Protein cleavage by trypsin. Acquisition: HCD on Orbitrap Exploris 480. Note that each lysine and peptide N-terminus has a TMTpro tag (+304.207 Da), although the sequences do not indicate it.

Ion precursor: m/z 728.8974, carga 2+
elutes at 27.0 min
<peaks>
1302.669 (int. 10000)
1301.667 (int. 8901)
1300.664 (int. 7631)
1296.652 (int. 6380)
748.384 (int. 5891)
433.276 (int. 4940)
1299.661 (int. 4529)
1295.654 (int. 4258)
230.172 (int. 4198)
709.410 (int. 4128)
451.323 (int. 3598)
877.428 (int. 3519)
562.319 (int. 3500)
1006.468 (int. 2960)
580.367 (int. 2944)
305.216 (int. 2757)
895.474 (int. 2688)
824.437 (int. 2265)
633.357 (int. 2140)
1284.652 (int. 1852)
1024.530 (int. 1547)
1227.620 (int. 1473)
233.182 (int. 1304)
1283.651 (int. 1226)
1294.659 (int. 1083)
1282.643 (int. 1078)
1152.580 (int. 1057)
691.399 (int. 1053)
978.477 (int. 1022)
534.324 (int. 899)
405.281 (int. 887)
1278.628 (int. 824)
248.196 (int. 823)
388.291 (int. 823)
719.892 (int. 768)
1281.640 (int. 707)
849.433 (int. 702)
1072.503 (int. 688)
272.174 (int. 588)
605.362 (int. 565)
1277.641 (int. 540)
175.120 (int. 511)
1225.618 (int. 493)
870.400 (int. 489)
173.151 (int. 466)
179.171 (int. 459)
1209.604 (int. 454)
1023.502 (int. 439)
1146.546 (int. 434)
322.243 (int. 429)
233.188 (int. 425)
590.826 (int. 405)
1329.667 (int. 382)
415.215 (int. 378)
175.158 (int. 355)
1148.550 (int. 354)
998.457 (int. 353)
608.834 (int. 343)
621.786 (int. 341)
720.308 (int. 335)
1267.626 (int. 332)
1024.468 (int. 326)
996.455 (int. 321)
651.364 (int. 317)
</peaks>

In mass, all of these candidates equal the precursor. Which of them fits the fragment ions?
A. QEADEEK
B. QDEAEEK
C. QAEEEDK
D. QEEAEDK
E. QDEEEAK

(A)

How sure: 0.99
Ions assigned:
ion	m/z
tag ion	305.216
a1	405.281
b1	433.276
y1	451.323
a2	534.324
b2	562.319
y2	580.367
a3	605.362
b3	633.357
y3-18	691.399
y3	709.410
prec-18^2+	719.892
b4	748.384
y4	824.437
a5	849.433
b5	877.428
y5	895.474
a6	978.477
b6	1006.468